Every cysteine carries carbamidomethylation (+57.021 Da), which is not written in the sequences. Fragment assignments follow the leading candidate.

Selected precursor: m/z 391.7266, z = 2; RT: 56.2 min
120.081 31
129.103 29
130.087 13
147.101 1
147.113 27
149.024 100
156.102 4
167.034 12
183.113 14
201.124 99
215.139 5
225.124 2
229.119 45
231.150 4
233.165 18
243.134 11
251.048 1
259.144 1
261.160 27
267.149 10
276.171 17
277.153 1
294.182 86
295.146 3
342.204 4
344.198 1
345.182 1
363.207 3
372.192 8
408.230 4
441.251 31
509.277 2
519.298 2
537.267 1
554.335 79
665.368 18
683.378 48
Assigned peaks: 120.081 [imm F], 129.103 [y1-H2O], 130.087 [y1-NH3], 147.113 [y1], 201.124 [a2], 215.139 [internal EL-CO], 225.124 [internal EL-H2O], 229.119 [b2], 233.165 [internal LF-CO], 243.134 [internal EL], 261.160 [internal LF], 267.149 [internal FF-CO], 276.171 [y2-H2O], 277.153 [y2-NH3], 294.182 [y2], 295.146 [internal FF], 342.204 [b3], 408.230 [internal LFF], 441.251 [y3], 554.335 [y4], 665.368 [y5-H2O], 683.378 [y5]
Rank 1: VELFFK
Estimated confidence: 99%
Other contenders: none found
Formula: C40H59N7O9
Theoretical neutral mass: 781.4374 Da
Precursor mass error: +1.6 ppm
Share of listed intensity explained: 80%
Backbone bonds with an ion: 5 of 5
Stretches of unproven order: none

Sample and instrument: Species sampled: Homo sapiens. Proteins were cut into peptides with trypsin. Peptides were fragmented with HCD.